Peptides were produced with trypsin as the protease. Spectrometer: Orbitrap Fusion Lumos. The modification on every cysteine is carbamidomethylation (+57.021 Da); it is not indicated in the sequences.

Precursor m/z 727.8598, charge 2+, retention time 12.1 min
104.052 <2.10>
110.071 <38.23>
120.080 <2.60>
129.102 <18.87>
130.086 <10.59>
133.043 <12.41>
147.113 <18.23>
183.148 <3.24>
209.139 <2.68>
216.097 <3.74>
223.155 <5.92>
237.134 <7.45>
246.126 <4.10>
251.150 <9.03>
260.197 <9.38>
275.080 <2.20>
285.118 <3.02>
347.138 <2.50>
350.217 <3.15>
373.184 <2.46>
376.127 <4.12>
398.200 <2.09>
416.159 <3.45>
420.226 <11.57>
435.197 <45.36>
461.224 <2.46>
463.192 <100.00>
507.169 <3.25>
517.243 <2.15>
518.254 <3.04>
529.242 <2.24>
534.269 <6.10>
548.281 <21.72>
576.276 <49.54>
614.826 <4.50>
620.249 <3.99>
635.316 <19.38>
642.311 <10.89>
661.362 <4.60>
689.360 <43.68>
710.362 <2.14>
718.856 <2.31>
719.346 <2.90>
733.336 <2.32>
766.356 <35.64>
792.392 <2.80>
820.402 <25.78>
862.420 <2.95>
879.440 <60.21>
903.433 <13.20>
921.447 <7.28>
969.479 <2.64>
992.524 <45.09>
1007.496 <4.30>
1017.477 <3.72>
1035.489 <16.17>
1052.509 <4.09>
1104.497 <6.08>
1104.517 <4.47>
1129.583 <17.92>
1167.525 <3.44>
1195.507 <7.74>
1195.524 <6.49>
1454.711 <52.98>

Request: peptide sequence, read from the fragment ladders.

In neutral form, the 2+ precursor at m/z 727.8598 has a mass of 1453.705 Da.

y ladder as read from the C-terminus, with water plus a proton (19.018) as the base:
y1 147.113: +128.095 = K
y2 260.197: +113.084 = L/I
y3 420.226: +160.029 = C(+57.02)
y4 534.269: +114.043 = N
y5 635.316: +101.047 = T
y6 766.356: +131.040 = M
y7 879.440: +113.084 = L/I
y8 992.524: +113.084 = L/I
y9 1129.583: +137.059 = H
From the last y ion to the whole peptide (MH+): 325.13 = an unresolved gap

b ions: N-terminus first, starting mass one proton (1.007):
b? 463.192: +462.185 = an unresolved gap
b? 576.276: +113.084 = L/I
b? 689.360: +113.084 = L/I
b? 820.402: +131.042 = M
b? 921.447: +101.045 = T
b? 1035.489: +114.042 = N
b? 1195.524: +160.035 = C(+57.02)
Last b -> MH+ - H2O (whole peptide): 241.18 = tentatively K + L/I, order unknown

What the steps support is <gap 325.13>HLLMTNCLK; they leave the rest open. I and L are not distinguished.

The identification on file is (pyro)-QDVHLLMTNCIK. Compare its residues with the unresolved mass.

- (pyro)-QDV: calculated 325.127, observed 325.13
Total: 1453.706 Da calculated, 1453.705 Da from the precursor.

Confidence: near certain, 99%
Annotated peaks: 147.113 y1+, 260.197 y2+, 420.226 y3+, 534.269 y4+, 635.316 y5+, 766.356 y6+, 879.440 y7+, 992.524 y8+, 1129.583 y9+, 614.826 y10++, 463.192 b4+, 576.276 b5+, 689.360 b6+, 820.402 b7+, 921.447 b8+, 461.224 b8++, 1035.489 b9+, 518.254 b9++, 1195.524 b10+, 129.102 y1-H2O+, 130.086 y1-NH3+, 517.243 y4-NH3+, 862.420 y7-NH3+, 903.433 b8-H2O+, 1017.477 b9-H2O+, 435.197 a4+, 548.281 a5+, 661.362 a6+, 1007.496 a9+, 1167.525 a10+, 718.856 precursor-H2O++, 719.346 precursor-NH3++, 1454.711 precursor+, 209.139 int. VH-CO, 216.097 int. TN, 223.155 int. HL-CO, 237.134 int. VH, 251.150 int. HL, 275.080 int. NC, 347.138 int. MTN, 350.217 int. VHL, 376.127 int. TNC, 507.169 int. MTNC, 104.052 Imm-M, 110.071 Imm-H, 133.043 Imm-C(cam)